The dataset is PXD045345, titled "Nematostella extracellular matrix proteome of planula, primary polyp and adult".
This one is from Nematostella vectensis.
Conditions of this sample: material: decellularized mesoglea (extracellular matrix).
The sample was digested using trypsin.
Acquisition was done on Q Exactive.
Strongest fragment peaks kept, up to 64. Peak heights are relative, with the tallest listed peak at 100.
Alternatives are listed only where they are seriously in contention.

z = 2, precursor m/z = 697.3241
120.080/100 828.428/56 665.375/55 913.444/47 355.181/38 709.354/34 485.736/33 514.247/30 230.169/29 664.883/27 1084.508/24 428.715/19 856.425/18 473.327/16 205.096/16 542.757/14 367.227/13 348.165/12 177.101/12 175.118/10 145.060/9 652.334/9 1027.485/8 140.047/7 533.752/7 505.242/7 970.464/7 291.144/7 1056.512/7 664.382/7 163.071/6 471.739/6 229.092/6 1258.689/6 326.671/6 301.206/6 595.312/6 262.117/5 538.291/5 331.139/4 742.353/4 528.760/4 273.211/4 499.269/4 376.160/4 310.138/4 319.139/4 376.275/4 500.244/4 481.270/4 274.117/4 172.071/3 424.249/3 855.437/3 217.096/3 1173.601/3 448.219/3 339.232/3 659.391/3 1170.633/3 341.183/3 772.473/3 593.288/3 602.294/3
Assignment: (tmt)-HGGGGGGFGGGGFGS [secure]
Mods: a TMT 6/10/11-plex tag on the N-terminus; Molecular formula: C57[13C]4H85N18[15N]O19; Backbone bonds with an ion: 13 of 14; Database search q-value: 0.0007; Taxon: Homo sapiens; Neutral mass: 1392.634 Da; Specificity: one end was not made by the enzyme
Ions assigned:
| m/z | ion |
|---|---|
| 120.080 | imm F |
| 145.060 | y2-H2O |
| 163.071 | y2 |
| 172.071 | internal GGG |
| 177.101 | internal GF-CO |
| 205.096 | internal GF |
| 229.092 | internal GGGG |
| 230.169 | whole tag |
| 262.117 | internal GGF |
| 310.138 | y3 |
| 319.139 | internal GGGF |
| 339.232 | a1 |
| 355.181 | b7++ |
| 367.227 | b1 |
| 424.249 | b2 |
| 428.715 | b8++ |
| 448.219 | b9-H2O++ |
| 481.270 | b3 |
| 485.736 | b10++ |
| 505.242 | b11-H2O++ |
| 514.247 | b11++ |
| 533.752 | b12-H2O++ |
| 538.291 | b4 |
| 542.757 | b12++ |
| 595.312 | b5 |
| 652.334 | b6 |
| 709.354 | b7 |
| 828.428 | a8 |
| 856.425 | b8 |
| 913.444 | b9 |
| 970.464 | b10 |
| 1027.485 | b11 |
| 1056.512 | a12 |
| 1084.508 | b12 |